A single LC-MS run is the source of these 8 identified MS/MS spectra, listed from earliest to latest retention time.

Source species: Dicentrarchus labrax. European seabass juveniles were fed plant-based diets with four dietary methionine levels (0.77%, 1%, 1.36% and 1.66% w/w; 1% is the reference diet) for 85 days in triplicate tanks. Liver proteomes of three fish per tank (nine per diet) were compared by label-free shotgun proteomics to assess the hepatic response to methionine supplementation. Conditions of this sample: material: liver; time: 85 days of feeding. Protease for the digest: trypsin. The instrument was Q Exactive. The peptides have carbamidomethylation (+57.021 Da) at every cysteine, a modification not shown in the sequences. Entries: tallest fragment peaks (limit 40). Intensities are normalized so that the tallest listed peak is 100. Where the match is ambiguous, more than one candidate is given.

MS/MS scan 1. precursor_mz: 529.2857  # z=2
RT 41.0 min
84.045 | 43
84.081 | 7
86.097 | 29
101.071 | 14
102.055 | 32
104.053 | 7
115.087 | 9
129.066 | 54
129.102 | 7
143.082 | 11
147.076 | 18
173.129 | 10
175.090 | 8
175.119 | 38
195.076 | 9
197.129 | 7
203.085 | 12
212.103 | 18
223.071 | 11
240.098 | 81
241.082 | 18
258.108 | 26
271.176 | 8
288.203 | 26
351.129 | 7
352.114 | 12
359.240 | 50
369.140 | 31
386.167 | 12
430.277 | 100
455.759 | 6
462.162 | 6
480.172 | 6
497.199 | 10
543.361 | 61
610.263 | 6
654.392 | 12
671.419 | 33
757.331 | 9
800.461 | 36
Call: EQEQLAALR
Confidence: almost certain
Formula: C44H76N14O16
Fragment assignments:
84.045 | 43 "Imm-E-H2O"
84.081 | 7 "n/a"
86.097 | 29 "Imm-L/I"
101.071 | 14 "Imm-Q"
102.055 | 32 "a(1)"
104.053 | 7 "n/a"
115.087 | 9 "int(AA-CO)"
129.066 | 54 "n/a"
129.102 | 7 "n/a"
143.082 | 11 "int(AA)"
147.076 | 18 "n/a"
173.129 | 10 "n/a"
175.090 | 8 "n/a"
175.119 | 38 "y(1)"
195.076 | 9 "n/a"
197.129 | 7 "n/a"
203.085 | 12 "n/a"
212.103 | 18 "n/a"
223.071 | 11 "n/a"
240.098 | 81 "b(2)-H2O"
241.082 | 18 "b(2)-NH3"
258.108 | 26 "b(2)"
271.176 | 8 "y(2)-NH3"
288.203 | 26 "y(2)"
351.129 | 7 "n/a"
352.114 | 12 "n/a"
359.240 | 50 "y(3)"
369.140 | 31 "b(3)-H2O"
386.167 | 12 "int(QEQ)"
430.277 | 100 "y(4)"
455.759 | 6 "y(8)-H2O²⁺"
462.162 | 6 "n/a"
480.172 | 6 "n/a"
497.199 | 10 "b(4)-H2O"
543.361 | 61 "y(5)"
610.263 | 6 "n/a"
654.392 | 12 "y(6)-NH3"
671.419 | 33 "y(6)"
757.331 | 9 "n/a"
800.461 | 36 "y(7)"

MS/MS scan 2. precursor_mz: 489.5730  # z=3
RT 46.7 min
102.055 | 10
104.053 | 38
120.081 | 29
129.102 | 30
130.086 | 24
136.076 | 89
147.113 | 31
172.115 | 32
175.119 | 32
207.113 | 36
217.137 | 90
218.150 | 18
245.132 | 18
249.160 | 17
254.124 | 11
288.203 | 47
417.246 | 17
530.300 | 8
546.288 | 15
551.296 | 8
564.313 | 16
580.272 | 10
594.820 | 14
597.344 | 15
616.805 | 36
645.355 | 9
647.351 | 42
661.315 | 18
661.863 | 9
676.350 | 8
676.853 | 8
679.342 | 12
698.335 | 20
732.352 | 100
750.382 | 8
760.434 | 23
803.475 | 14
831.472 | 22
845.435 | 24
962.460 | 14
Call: AYNRPADDFEIR
Confidence: almost certain
Formula: C64H95N19O21
Fragment assignments:
102.055 | 10 "Imm-E"
104.053 | 38 "n/a"
120.081 | 29 "Imm-F"
129.102 | 30 "n/a"
130.086 | 24 "n/a"
136.076 | 89 "Imm-Y"
147.113 | 31 "n/a"
172.115 | 32 "n/a"
175.119 | 32 "y(1)"
207.113 | 36 "a(2)"
217.137 | 90 "n/a"
218.150 | 18 "n/a"
245.132 | 18 "n/a"
249.160 | 17 "n/a"
254.124 | 11 "n/a"
288.203 | 47 "y(2)"
417.246 | 17 "y(3)"
530.300 | 8 "n/a"
546.288 | 15 "n/a"
551.296 | 8 "n/a"
564.313 | 16 "y(4)"
580.272 | 10 "n/a"
594.820 | 14 "n/a"
597.344 | 15 "n/a"
616.805 | 36 "y(10)²⁺"
645.355 | 9 "n/a"
647.351 | 42 "n/a"
661.315 | 18 "n/a"
661.863 | 9 "n/a"
676.350 | 8 "n/a"
676.853 | 8 "n/a"
679.342 | 12 "y(5)"
698.335 | 20 "y(11)²⁺"
732.352 | 100 "n/a"
750.382 | 8 "n/a"
760.434 | 23 "n/a"
803.475 | 14 "n/a"
831.472 | 22 "n/a"
845.435 | 24 "n/a"
962.460 | 14 "y(8)"

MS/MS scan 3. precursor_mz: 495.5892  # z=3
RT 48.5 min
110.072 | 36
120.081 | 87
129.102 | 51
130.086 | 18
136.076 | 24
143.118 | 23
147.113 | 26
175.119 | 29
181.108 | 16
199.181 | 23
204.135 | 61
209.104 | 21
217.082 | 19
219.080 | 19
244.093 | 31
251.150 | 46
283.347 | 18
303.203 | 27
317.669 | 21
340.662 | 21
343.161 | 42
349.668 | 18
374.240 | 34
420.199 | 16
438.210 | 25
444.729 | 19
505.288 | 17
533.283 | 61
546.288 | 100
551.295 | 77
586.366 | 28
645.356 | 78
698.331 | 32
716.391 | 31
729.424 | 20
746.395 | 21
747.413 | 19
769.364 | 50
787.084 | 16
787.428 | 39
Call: AHGATIM[+15.9949]AAVGDAVGK
Confidence: almost certain
Formula: C62H105N19O21S
Fragment assignments:
110.072 | 36 "Imm-H"
120.081 | 87 "n/a"
129.102 | 51 "y(1)-H2O"
130.086 | 18 "y(1)-NH3"
136.076 | 24 "n/a"
143.118 | 23 "n/a"
147.113 | 26 "y(1)"
175.119 | 29 "n/a"
181.108 | 16 "a(2)"
199.181 | 23 "n/a"
204.135 | 61 "y(2)"
209.104 | 21 "b(2)"
217.082 | 19 "n/a"
219.080 | 19 "int(M[+15.9949]A)"
244.093 | 31 "int(GDA)"
251.150 | 46 "n/a"
283.347 | 18 "n/a"
303.203 | 27 "y(3)"
317.669 | 21 "n/a"
340.662 | 21 "b(7)-H2O²⁺"
343.161 | 42 "int(AVGD)"
349.668 | 18 "b(7)²⁺"
374.240 | 34 "y(4)"
420.199 | 16 "b(5)-H2O"
438.210 | 25 "b(5)"
444.729 | 19 "n/a"
505.288 | 17 "n/a"
533.283 | 61 "b(6)-H2O"
546.288 | 100 "y(6)"
551.295 | 77 "b(6)"
586.366 | 28 "n/a"
645.356 | 78 "y(7)"
698.331 | 32 "b(7)"
716.391 | 31 "y(8)"
729.424 | 20 "n/a"
746.395 | 21 "n/a"
747.413 | 19 "n/a"
769.364 | 50 "b(8)"
787.084 | 16 "n/a"
787.428 | 39 "y(9)"

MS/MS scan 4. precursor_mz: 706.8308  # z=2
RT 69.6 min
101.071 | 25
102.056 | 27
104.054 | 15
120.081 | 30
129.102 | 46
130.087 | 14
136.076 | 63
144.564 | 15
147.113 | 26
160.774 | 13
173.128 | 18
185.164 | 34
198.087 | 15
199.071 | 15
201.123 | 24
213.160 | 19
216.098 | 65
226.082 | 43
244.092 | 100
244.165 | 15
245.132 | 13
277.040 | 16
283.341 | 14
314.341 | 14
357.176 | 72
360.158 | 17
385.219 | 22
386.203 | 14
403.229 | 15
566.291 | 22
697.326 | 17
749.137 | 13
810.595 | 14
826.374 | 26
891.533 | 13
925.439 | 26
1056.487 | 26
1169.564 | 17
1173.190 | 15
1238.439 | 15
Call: NEIMVEMYQQK
Confidence: almost certain
Formula: C60H97N15O20S2
Fragment assignments:
101.071 | 25 "Imm-Q"
102.056 | 27 "Imm-E"
104.054 | 15 "Imm-M"
120.081 | 30 "n/a"
129.102 | 46 "y(1)-H2O"
130.087 | 14 "y(1)-NH3"
136.076 | 63 "Imm-Y"
144.564 | 15 "n/a"
147.113 | 26 "y(1)"
160.774 | 13 "n/a"
173.128 | 18 "n/a"
185.164 | 34 "n/a"
198.087 | 15 "n/a"
199.071 | 15 "n/a"
201.123 | 24 "n/a"
213.160 | 19 "n/a"
216.098 | 65 "a(2)"
226.082 | 43 "b(2)-H2O"
244.092 | 100 "b(2)"
244.165 | 15 "n/a"
245.132 | 13 "int(IM)"
277.040 | 16 "n/a"
283.341 | 14 "n/a"
314.341 | 14 "n/a"
357.176 | 72 "b(3)"
360.158 | 17 "int(MVE)"
385.219 | 22 "y(3)-H2O"
386.203 | 14 "y(3)-NH3"
403.229 | 15 "y(3)"
566.291 | 22 "y(4)"
697.326 | 17 "y(5)"
749.137 | 13 "n/a"
810.595 | 14 "n/a"
826.374 | 26 "y(6)"
891.533 | 13 "n/a"
925.439 | 26 "y(7)"
1056.487 | 26 "y(8)"
1169.564 | 17 "y(9)"
1173.190 | 15 "n/a"
1238.439 | 15 "n/a"

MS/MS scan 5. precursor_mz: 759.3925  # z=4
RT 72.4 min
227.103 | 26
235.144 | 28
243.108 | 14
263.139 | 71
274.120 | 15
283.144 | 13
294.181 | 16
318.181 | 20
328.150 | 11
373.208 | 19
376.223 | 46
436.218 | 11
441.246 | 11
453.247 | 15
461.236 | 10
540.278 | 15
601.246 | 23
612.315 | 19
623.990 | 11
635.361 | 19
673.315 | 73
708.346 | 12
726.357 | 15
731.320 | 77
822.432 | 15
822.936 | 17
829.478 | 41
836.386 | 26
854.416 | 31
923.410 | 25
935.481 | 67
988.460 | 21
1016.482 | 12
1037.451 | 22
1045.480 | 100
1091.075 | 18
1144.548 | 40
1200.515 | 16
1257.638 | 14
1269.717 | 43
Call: QNPLSWQPTLPETSGEPSQKPQESLKK
Confidence: highly likely
Formula: C133H212N36O45
Fragment assignments:
227.103 | 26 "n/a"
235.144 | 28 "n/a"
243.108 | 14 "b(2)"
263.139 | 71 "n/a"
274.120 | 15 "n/a"
283.144 | 13 "n/a"
294.181 | 16 "n/a"
318.181 | 20 "n/a"
328.150 | 11 "int(PET)"
373.208 | 19 "n/a"
376.223 | 46 "n/a"
436.218 | 11 "b(4)-NH3"
441.246 | 11 "int(PSQK)"
453.247 | 15 "b(4)"
461.236 | 10 "n/a"
540.278 | 15 "b(5)"
601.246 | 23 "int(PETSGE)"
612.315 | 19 "int(PLSWQ)"
623.990 | 11 "y(17)³⁺"
635.361 | 19 "y(11)²⁺"
673.315 | 73 "n/a"
708.346 | 12 "b(6)-H2O"
726.357 | 15 "b(6)"
731.320 | 77 "n/a"
822.432 | 15 "y(15)²⁺"
822.936 | 17 "y(15)²⁺ M+1"
829.478 | 41 "y(7)"
836.386 | 26 "n/a"
854.416 | 31 "b(7)"
923.410 | 25 "n/a"
935.481 | 67 "y(17)²⁺"
988.460 | 21 "n/a"
1016.482 | 12 "n/a"
1037.451 | 22 "n/a"
1045.480 | 100 "n/a"
1091.075 | 18 "y(20)²⁺"
1144.548 | 40 "n/a"
1200.515 | 16 "n/a"
1257.638 | 14 "n/a"
1269.717 | 43 "y(11)"

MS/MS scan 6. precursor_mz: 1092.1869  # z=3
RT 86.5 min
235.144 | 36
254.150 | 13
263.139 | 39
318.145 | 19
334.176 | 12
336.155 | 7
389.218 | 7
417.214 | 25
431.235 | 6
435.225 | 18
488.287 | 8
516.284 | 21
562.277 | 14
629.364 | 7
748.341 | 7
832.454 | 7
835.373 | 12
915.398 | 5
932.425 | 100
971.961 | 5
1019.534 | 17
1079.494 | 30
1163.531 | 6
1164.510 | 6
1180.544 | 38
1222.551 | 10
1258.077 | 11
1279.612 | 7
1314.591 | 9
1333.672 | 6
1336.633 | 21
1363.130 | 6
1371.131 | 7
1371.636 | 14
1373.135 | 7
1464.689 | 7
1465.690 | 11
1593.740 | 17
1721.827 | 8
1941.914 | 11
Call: VYATVLNAGNNTDGYKEQGVTFPSGEMQQR
Confidence: almost certain
Formula: C140H216N40O49S
Fragment assignments:
235.144 | 36 "a(2)"
254.150 | 13 "n/a"
263.139 | 39 "b(2)"
318.145 | 19 "int(YAT-H2O)"
334.176 | 12 "b(3)"
336.155 | 7 "int(YAT)"
389.218 | 7 "n/a"
417.214 | 25 "b(4)-H2O"
431.235 | 6 "y(3)"
435.225 | 18 "b(4)"
488.287 | 8 "n/a"
516.284 | 21 "b(5)-H2O"
562.277 | 14 "y(4)"
629.364 | 7 "b(6)-H2O"
748.341 | 7 "y(6)"
832.454 | 7 "b(8)"
835.373 | 12 "y(7)"
915.398 | 5 "y(8)-NH3"
932.425 | 100 "y(8)"
971.961 | 5 "n/a"
1019.534 | 17 "n/a"
1079.494 | 30 "y(9)"
1163.531 | 6 "n/a"
1164.510 | 6 "n/a"
1180.544 | 38 "y(10)"
1222.551 | 10 "n/a"
1258.077 | 11 "n/a"
1279.612 | 7 "y(11)"
1314.591 | 9 "y(24)²⁺"
1333.672 | 6 "n/a"
1336.633 | 21 "y(12)"
1363.130 | 6 "n/a"
1371.131 | 7 "y(25)²⁺"
1371.636 | 14 "y(25)²⁺ M+1"
1373.135 | 7 "n/a"
1464.689 | 7 "y(13)"
1465.690 | 11 "y(13) M+1"
1593.740 | 17 "y(14)"
1721.827 | 8 "y(15)"
1941.914 | 11 "y(17)"

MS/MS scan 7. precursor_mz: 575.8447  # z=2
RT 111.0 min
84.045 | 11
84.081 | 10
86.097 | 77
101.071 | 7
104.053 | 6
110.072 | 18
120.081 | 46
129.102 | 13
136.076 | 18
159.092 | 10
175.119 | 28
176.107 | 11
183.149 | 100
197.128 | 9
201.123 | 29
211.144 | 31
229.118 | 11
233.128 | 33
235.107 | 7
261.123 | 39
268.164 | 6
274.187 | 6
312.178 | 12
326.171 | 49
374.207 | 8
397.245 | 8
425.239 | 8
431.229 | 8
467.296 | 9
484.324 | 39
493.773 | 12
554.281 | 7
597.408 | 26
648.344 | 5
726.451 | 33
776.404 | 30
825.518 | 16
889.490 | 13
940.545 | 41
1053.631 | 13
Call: PLDVEIPVLR
Confidence: almost certain
Formula: C53H91N13O15
Fragment assignments:
84.045 | 11 "Imm-E-H2O"
84.081 | 10 "n/a"
86.097 | 77 "Imm-L/I"
101.071 | 7 "n/a"
104.053 | 6 "n/a"
110.072 | 18 "n/a"
120.081 | 46 "n/a"
129.102 | 13 "n/a"
136.076 | 18 "n/a"
159.092 | 10 "n/a"
175.119 | 28 "y(1)"
176.107 | 11 "n/a"
183.149 | 100 "a(2)"
197.128 | 9 "int(PV)"
201.123 | 29 "int(LD-CO)"
211.144 | 31 "b(2)"
229.118 | 11 "int(LD)"
233.128 | 33 "n/a"
235.107 | 7 "n/a"
261.123 | 39 "n/a"
268.164 | 6 "n/a"
274.187 | 6 "n/a"
312.178 | 12 "n/a"
326.171 | 49 "b(3)"
374.207 | 8 "n/a"
397.245 | 8 "a(4)"
425.239 | 8 "b(4)"
431.229 | 8 "n/a"
467.296 | 9 "y(4)-NH3"
484.324 | 39 "y(4)"
493.773 | 12 "n/a"
554.281 | 7 "b(5)"
597.408 | 26 "y(5)"
648.344 | 5 "n/a"
726.451 | 33 "y(6)"
776.404 | 30 "n/a"
825.518 | 16 "y(7)"
889.490 | 13 "n/a"
940.545 | 41 "y(8)"
1053.631 | 13 "y(9)"

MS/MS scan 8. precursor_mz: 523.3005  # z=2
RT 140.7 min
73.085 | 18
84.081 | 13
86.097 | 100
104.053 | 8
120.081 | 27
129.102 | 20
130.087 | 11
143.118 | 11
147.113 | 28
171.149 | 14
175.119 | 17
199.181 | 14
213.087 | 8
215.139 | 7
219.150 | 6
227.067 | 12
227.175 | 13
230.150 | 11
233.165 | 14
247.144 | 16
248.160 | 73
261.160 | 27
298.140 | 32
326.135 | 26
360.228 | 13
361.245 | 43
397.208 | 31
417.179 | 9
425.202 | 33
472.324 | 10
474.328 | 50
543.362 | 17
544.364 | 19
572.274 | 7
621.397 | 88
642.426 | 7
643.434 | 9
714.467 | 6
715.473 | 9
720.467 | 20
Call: [-17.0265]-QDVVFLITK
Confidence: almost certain
Formula: C50H80N10O14
Fragment assignments:
73.085 | 18 "n/a"
84.081 | 13 "Imm-K-NH3"
86.097 | 100 "Imm-L/I"
104.053 | 8 "n/a"
120.081 | 27 "Imm-F"
129.102 | 20 "y(1)-H2O"
130.087 | 11 "y(1)-NH3"
143.118 | 11 "n/a"
147.113 | 28 "y(1)"
171.149 | 14 "n/a"
175.119 | 17 "n/a"
199.181 | 14 "int(LI-CO)"
213.087 | 8 "n/a"
215.139 | 7 "int(IT)"
219.150 | 6 "int(VF-CO)"
227.067 | 12 "b(2)"
227.175 | 13 "int(LI)"
230.150 | 11 "y(2)-H2O"
233.165 | 14 "int(FL-CO)"
247.144 | 16 "int(VF)"
248.160 | 73 "y(2)"
261.160 | 27 "int(FL)"
298.140 | 32 "a(3)"
326.135 | 26 "b(3)"
360.228 | 13 "int(VFL)"
361.245 | 43 "y(3)"
397.208 | 31 "a(4)"
417.179 | 9 "n/a"
425.202 | 33 "b(4)"
472.324 | 10 "n/a"
474.328 | 50 "y(4)"
543.362 | 17 "n/a"
544.364 | 19 "n/a"
572.274 | 7 "b(5)"
621.397 | 88 "y(5)"
642.426 | 7 "n/a"
643.434 | 9 "n/a"
714.467 | 6 "n/a"
715.473 | 9 "n/a"
720.467 | 20 "y(6)"